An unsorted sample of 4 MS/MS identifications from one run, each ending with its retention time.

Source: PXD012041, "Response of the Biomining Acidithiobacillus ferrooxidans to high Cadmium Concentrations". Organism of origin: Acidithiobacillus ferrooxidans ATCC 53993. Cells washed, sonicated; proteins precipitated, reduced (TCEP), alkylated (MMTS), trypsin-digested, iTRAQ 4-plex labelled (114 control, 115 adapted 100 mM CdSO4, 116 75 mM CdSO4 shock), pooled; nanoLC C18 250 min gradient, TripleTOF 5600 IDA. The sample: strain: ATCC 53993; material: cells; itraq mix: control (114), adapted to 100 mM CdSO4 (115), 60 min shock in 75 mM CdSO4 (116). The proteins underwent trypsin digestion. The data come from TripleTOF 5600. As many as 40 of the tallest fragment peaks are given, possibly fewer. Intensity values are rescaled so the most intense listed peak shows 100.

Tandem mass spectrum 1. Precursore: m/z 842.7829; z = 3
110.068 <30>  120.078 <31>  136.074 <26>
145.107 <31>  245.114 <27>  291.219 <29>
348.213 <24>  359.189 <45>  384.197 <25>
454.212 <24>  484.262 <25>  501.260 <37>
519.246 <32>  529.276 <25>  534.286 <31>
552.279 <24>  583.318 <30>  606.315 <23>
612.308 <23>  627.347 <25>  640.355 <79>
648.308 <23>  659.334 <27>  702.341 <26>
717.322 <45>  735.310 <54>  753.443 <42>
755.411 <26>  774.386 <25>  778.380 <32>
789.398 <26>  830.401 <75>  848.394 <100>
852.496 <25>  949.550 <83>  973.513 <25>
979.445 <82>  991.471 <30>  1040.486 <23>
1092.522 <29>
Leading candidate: [+144.1021]-NMEESLMLVTALTPVIGYEK[+144.1021]
Estimated confidence: near certain, 99%
Identified fragments:
110.068 <30>(none)  120.078 <31>(none)  136.074 <26>(imm Y)
145.107 <31>(none)  245.114 <27>(none)  291.219 <29>(y1)
348.213 <24>(none)  359.189 <45>(none)  384.197 <25>(none)
454.212 <24>(none)  484.262 <25>(none)  501.260 <37>(none)
519.246 <32>(b3)  529.276 <25>(none)  534.286 <31>(none)
552.279 <24>(none)  583.318 <30>(y3)  606.315 <23>(none)
612.308 <23>(none)  627.347 <25>(none)  640.355 <79>(y4)
648.308 <23>(none)  659.334 <27>(none)  702.341 <26>(none)
717.322 <45>(none)  735.310 <54>(b5)  753.443 <42>(none)
755.411 <26>(none)  774.386 <25>(none)  778.380 <32>(none)
789.398 <26>(none)  830.401 <75>(none)  848.394 <100>(b6)
852.496 <25>(y6)  949.550 <83>(y7)  973.513 <25>(none)
979.445 <82>(b7)  991.471 <30>(none)  1040.486 <23>(none)
1092.522 <29>(b8)
tR = 180.1 min

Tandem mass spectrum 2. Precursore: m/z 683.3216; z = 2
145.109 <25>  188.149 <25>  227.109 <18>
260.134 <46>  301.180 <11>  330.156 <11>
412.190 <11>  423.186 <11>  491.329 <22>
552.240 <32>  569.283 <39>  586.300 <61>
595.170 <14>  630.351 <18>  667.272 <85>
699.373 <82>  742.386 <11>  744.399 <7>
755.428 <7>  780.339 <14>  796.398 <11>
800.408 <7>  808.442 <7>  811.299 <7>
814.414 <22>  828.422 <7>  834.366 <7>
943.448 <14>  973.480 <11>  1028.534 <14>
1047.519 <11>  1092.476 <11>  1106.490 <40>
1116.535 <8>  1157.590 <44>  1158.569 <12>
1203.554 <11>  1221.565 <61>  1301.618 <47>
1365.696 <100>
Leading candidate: [+144.1021]-DYEDIPENAR
Estimated confidence: near certain, 99%
Identified fragments:
145.109 <25>(cleaved tag)  188.149 <25>(none)  227.109 <18>(none)
260.134 <46>(b1)  301.180 <11>(none)  330.156 <11>(none)
412.190 <11>(none)  423.186 <11>(none)  491.329 <22>(none)
552.240 <32>(b3)  569.283 <39>(none)  586.300 <61>(y5)
595.170 <14>(none)  630.351 <18>(none)  667.272 <85>(b4)
699.373 <82>(y6)  742.386 <11>(none)  744.399 <7>(none)
755.428 <7>(none)  780.339 <14>(b5)  796.398 <11>(y7-H2O)
800.408 <7>(none)  808.442 <7>(none)  811.299 <7>(none)
814.414 <22>(y7)  828.422 <7>(none)  834.366 <7>(none)
943.448 <14>(y8)  973.480 <11>(none)  1028.534 <14>(none)
1047.519 <11>(none)  1092.476 <11>(none)  1106.490 <40>(y9)
1116.535 <8>(none)  1157.590 <44>(none)  1158.569 <12>(none)
1203.554 <11>(none)  1221.565 <61>(none)  1301.618 <47>(none)
1365.696 <100>(none)
tR = 46.2 min

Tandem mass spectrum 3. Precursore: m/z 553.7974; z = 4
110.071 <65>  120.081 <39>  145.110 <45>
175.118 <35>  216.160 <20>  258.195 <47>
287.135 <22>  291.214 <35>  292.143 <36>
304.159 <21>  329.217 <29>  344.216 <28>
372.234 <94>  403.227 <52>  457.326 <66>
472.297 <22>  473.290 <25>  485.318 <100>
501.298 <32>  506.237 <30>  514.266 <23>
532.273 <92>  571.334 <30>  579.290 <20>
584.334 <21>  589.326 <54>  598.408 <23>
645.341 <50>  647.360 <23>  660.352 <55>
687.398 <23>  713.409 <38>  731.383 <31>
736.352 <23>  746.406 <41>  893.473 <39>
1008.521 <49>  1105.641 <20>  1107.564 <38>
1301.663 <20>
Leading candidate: [+144.1021]-INIIDTPGHVDFTIEVER
Estimated confidence: near certain, 99%
Identified fragments:
110.071 <65>(imm H)  120.081 <39>(imm F)  145.110 <45>(cleaved tag)
175.118 <35>(y1)  216.160 <20>(none)  258.195 <47>(b1)
287.135 <22>(y2-NH3)  291.214 <35>(none)  292.143 <36>(none)
304.159 <21>(y2)  329.217 <29>(none)  344.216 <28>(none)
372.234 <94>(b2)  403.227 <52>(y3)  457.326 <66>(a3)
472.297 <22>(none)  473.290 <25>(none)  485.318 <100>(b3)
501.298 <32>(none)  506.237 <30>(internal-PGHVD)  514.266 <23>(y4-H2O)
532.273 <92>(y4)  571.334 <30>(none)  579.290 <20>(none)
584.334 <21>(none)  589.326 <54>(none)  598.408 <23>(b4)
645.341 <50>(none)  647.360 <23>(none)  660.352 <55>(b11^2+)
687.398 <23>(none)  713.409 <38>(none)  731.383 <31>(none)
736.352 <23>(none)  746.406 <41>(y6)  893.473 <39>(y7)
1008.521 <49>(none)  1105.641 <20>(none)  1107.564 <38>(y9)
1301.663 <20>(y11)
tR = 129.7 min

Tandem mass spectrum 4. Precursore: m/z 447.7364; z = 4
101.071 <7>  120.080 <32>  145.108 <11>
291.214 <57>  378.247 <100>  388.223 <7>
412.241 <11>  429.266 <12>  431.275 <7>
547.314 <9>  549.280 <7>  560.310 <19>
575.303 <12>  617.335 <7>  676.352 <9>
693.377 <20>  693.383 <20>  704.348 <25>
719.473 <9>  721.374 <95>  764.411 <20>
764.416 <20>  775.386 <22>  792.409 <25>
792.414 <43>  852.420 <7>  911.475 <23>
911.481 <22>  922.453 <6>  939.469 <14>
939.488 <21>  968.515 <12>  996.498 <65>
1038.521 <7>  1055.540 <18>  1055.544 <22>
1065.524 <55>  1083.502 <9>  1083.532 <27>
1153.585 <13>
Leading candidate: [+144.1021]-QRYEAFGSAGQASK[+144.1021]
Estimated confidence: near certain, 99%
Identified fragments:
101.071 <7>(imm Q)  120.080 <32>(imm F)  145.108 <11>(cleaved tag)
291.214 <57>(y1)  378.247 <100>(y2)  388.223 <7>(none)
412.241 <11>(b2-NH3)  429.266 <12>(b2)  431.275 <7>(y3-H2O)
547.314 <9>(none)  549.280 <7>(none)  560.310 <19>(y4-NH3)
575.303 <12>(b3-NH3)  617.335 <7>(y5-NH3)  676.352 <9>(none)
693.377 <20>(a4)  693.383 <20>(none)  704.348 <25>(b4-NH3)
719.473 <9>(none)  721.374 <95>(b4)  764.411 <20>(none)
764.416 <20>(a5)  775.386 <22>(b5-NH3)  792.409 <25>(none)
792.414 <43>(b5)  852.420 <7>(none)  911.475 <23>(none)
911.481 <22>(a6)  922.453 <6>(b6-NH3)  939.469 <14>(none)
939.488 <21>(b6)  968.515 <12>(none)  996.498 <65>(b7)
1038.521 <7>(none)  1055.540 <18>(a8)  1055.544 <22>(none)
1065.524 <55>(b8-H2O)  1083.502 <9>(none)  1083.532 <27>(b8)
1153.585 <13>(none)
tR = 39.8 min